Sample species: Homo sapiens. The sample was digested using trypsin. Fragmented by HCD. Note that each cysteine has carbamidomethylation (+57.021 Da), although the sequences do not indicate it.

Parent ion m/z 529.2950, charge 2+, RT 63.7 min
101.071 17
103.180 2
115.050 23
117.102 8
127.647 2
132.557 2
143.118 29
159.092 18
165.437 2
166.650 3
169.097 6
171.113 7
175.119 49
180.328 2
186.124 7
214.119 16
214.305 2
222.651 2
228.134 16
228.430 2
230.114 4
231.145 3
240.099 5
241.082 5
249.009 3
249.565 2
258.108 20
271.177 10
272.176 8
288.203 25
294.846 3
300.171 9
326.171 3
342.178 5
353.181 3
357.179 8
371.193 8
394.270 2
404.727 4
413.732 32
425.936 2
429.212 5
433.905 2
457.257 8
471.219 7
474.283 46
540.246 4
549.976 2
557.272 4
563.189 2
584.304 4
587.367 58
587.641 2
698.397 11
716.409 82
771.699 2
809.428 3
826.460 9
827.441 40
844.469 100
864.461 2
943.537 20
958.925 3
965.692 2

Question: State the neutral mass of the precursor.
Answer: Result 1056.575 Da; calc: (m/z − 1.00728) × 2.

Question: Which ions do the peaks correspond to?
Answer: {"y1 +R": 175.119, "y2 +L": 288.203, "y3 +W": 474.283, "y4 +L": 587.367, "y5 +E": 716.409, "y6 +Q": 844.469, "y7 +V": 943.537, "b1 +(carb)-A": 115.050, "b2 +V": 214.119, "b3 +Q": 342.178, "b4 +E": 471.219, "b5 +L": 584.304, "y2-NH3": 271.177, "y3-NH3": 457.257, "y5-H2O": 698.397, "y6-H2O": 826.460, "y6-NH3": 827.441, "y6-H2O++": 413.732, "a2": 186.124, "internal VQ": 228.134, "internal QE-CO": 230.114, "internal QE-H2O": 240.099, "internal QE": 258.108, "internal LW-CO": 272.176, "internal LW": 300.171, "internal QEL-H2O": 353.181, "internal VQE": 357.179, "internal QEL": 371.193, "internal ELW": 429.212, "internal QELW": 557.272, "immonium Q": 101.071, "immonium W": 159.092}

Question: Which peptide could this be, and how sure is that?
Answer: (carb)-AVQELWLR [99%]

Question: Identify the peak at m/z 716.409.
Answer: Ion: y5. m/z: 716.409. Corresponds to the last 5 residues (ELWLR), charge 1+.

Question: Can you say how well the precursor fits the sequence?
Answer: Calc. m/z 529.2931, error +3.6 ppm.